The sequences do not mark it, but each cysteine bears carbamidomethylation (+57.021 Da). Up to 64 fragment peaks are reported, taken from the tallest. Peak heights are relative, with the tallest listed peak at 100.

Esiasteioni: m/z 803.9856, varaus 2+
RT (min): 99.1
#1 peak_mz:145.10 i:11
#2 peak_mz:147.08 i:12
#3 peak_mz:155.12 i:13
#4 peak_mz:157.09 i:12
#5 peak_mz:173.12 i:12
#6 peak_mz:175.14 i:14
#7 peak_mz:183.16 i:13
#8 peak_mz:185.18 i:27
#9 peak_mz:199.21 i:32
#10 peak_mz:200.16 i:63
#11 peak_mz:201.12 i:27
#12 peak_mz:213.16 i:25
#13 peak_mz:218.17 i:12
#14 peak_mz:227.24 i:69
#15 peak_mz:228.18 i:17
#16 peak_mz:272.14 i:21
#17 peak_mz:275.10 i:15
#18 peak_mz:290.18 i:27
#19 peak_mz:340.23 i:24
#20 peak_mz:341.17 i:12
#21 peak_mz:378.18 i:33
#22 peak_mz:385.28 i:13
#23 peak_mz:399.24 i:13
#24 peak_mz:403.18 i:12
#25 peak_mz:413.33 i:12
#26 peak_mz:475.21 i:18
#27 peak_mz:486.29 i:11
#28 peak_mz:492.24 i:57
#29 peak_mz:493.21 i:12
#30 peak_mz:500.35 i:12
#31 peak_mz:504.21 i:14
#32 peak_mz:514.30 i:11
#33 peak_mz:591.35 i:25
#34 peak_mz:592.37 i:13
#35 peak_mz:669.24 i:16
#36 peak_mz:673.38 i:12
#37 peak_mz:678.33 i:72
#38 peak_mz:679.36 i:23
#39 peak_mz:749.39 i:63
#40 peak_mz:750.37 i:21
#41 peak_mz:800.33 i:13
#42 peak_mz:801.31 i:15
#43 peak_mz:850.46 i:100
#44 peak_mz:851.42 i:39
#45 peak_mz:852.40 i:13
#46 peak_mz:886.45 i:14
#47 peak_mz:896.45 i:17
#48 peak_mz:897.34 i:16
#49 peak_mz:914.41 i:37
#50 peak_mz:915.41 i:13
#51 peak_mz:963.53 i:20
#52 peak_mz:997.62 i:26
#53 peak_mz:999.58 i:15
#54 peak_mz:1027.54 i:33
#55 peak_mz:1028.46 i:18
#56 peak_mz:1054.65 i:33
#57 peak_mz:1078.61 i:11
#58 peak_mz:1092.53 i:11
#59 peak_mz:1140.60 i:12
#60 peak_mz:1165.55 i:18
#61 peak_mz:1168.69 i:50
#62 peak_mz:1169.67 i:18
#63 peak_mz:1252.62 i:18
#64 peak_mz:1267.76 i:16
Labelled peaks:
- 157.09: y1-H2O
- 175.14: y1
- 199.21: a2
- 227.24: b2
- 340.23: b3
- 673.38: y6
- 997.62: y9
- 1054.65: y10
- 1168.69: y11
- 1169.67: y11 iso1
- 1267.76: y12
Candidates, best first:
#1 LLLVNGPNLNLLGTR, 99%
PTMs: none
Chemical formula: C72H127N21O20
Monoisotopic mass: 1605.9566 Da
Precursor mass error: +0.0 ppm
Protein match: 3-dehydroquinate dehydratase (aroQ, A0QTQ0)
Protein positions: 6-20
Organism: Mycolicibacterium smegmatis
Neutral mass: 1605.957 Da

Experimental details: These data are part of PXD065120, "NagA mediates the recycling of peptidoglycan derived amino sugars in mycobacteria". The origin of the sample is Mycolicibacterium smegmatis. Sample conditions: material: whole cells; medium: Middlebrook 7H9; time: mid-exponential phase (OD600 0.8); genotype: wild type. Digest: trypsin. Mass spectrometer: Orbitrap Fusion. Fragment masses are of low resolution, good to about 0.5 m/z.